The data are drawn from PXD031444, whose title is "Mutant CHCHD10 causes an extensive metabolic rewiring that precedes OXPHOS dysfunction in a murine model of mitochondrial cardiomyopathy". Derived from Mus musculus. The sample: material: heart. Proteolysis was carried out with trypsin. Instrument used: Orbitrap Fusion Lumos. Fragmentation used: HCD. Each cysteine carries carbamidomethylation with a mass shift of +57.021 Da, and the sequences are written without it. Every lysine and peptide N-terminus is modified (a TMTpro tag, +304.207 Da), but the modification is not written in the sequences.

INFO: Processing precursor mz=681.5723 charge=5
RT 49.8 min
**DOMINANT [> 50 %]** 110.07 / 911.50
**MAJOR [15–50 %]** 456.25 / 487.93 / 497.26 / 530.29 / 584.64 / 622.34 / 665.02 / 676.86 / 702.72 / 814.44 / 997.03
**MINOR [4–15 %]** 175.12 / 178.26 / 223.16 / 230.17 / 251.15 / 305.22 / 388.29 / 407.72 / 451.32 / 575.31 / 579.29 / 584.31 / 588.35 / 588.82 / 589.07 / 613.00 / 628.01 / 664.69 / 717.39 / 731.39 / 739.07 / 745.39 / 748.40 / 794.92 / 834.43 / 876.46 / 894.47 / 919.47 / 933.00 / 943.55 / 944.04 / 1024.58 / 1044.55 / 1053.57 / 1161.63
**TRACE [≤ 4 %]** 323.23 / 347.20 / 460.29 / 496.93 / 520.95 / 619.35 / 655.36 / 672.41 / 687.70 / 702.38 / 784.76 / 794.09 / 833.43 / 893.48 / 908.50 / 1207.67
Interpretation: GCGPEKDHVYLQLHHLPPEQLATR
Conf.: very high
Close rivals: nothing close
Precursor error: +4.0 ppm; Explained intensity: 78%; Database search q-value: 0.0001; Order taken from the database: G1-G3, P4-K6, A22-T23
Labelled peaks: Imm-H 110.07 | y1 175.12 | int. LH-CO 223.16 | int. LH 251.15 | intact tag 305.22 | y3 347.20 | y7²⁺ 407.72 | y8²⁺ 456.25 | y4 460.29 | b8³⁺ 497.26 | b9³⁺ 530.29 | b3 579.29 | b10³⁺ 584.64 | y5 588.35 | b6²⁺ 619.35 | b11³⁺ 622.34 | b12³⁺ 665.02 | b7²⁺ 676.86 | b13³⁺ 702.72 | y6 717.39 | b8²⁺ 745.39 | b14³⁺ 748.40 | b15³⁺ 794.09 | b9²⁺ 794.92 | y7 814.44 | b10²⁺ 876.46 | y8-H2O 893.48 | y8-NH3 894.47 | y15²⁺ 908.50 | y8 911.50 | b11²⁺ 933.00 | b12²⁺ 997.03 | y9 1024.58 | b13²⁺ 1053.57 | y10 1161.63